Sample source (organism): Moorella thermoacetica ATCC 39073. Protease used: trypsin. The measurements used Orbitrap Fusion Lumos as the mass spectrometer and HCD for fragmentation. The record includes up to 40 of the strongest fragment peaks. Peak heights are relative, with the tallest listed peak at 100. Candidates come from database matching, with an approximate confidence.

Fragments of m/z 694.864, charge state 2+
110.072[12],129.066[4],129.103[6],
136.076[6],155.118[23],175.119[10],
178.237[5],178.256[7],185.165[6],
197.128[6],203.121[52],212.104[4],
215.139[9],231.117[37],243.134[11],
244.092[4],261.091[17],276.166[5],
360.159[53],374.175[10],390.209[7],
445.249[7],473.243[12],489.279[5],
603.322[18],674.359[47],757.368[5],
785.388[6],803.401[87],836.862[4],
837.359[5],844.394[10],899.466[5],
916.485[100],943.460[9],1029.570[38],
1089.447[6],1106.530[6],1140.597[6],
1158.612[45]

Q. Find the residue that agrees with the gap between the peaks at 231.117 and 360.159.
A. The two peaks differ by 129.042; this matches glutamate (E), residue mass 129.043.

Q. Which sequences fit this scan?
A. VMEIIEANVNTR
How sure: 0.99

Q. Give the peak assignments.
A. {"y8": 916.49, "y7": 803.40, "b3": 360.16, "a2": 203.12, "y6": 674.36, "y10": 1158.61, "y9": 1029.57, "b2": 231.12, "y5": 603.32, "int ME": 261.09, "b4": 473.24, "int EI": 243.13, "int MEI": 374.18, "y1": 175.12, "int EI-CO": 215.14, "a4": 445.25, "y3": 390.21, "y7-H2O": 785.39, "y10-H2O": 1140.60, "y2": 276.17, "y4": 489.28, "y8-NH3": 899.47}

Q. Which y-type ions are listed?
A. y1, y2, y3, y4, y5, y6, y7, y8, y9 and y10.

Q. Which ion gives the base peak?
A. m/z 916.485 corresponds to y8, i.e. the last 8 residues (IEANVNTR), charge 1+.

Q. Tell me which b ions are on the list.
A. b2, b3 and b4.